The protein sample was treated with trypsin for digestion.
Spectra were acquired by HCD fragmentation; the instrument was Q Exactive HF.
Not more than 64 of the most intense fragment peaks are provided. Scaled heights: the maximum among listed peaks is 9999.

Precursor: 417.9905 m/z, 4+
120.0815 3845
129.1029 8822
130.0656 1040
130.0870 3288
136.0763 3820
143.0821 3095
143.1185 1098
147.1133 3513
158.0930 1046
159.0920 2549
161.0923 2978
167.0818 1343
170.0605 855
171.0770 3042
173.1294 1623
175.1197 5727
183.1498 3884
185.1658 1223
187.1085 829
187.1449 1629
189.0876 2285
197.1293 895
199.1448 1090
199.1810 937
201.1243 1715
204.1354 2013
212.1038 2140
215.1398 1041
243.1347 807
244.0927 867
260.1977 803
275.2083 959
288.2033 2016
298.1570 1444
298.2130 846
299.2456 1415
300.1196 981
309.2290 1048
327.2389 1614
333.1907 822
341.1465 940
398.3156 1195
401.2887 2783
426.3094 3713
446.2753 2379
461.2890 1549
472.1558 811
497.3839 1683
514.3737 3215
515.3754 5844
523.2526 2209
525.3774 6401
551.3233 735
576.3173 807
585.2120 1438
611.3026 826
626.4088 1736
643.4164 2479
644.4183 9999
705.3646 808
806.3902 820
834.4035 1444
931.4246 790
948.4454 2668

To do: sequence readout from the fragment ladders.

Precursor (4+) at m/z 417.9905: neutral mass 1667.933 Da.

y series, read from the C-terminus, beginning at water plus a proton (19.018):
y1 147.1133: +128.0955 = K
y2 275.2083: +128.0950 = K
y3 461.2890: +186.0807 = W
y4 576.3173: +115.0283 = D
y5 705.3646: +129.0473 = E
y6 834.4035: +129.0389 = E
y7 948.4454: +114.0419 = N
Final y -> MH+: 720.49 = a gap of unknown composition

Reading the b ions from the N-terminus, with a proton (1.007) as the start:
b ion 327.2389: +326.2316 = a gap of unknown composition
b ion 426.3094: +99.0705 = V
b ion 525.3774: +99.0680 = V

Across the two ladders, b 525.3774 to the complement of y 948.4454: 196.12 = a gap (could be P + V, in either order)

So far the sequence reads <326.2316>VV<196.12>NEEDWKK, with masses in place of the unread parts.

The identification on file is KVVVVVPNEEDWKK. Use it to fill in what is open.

KVV accounts for the 326.2316 gap (calc. 326.232).
VP accounts for the 196.12 gap (calc. 196.121).
The peptide's calculated mass is 1667.925 Da.

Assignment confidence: 99%
Fragment assignments:
129.10  y1-H2O
130.09  y1-NH3
147.11  y1
159.09  immonium W
275.21  y2
298.21  internal-VVV
299.25  a3
309.23  b3-H2O
327.24  b3
341.15  internal-PNE
398.32  a4
426.31  b4
461.29  y3
497.38  a5
523.25  y8 2+
525.38  b5
576.32  y4
705.36  y5
834.40  y6
931.42  y7-NH3
948.45  y7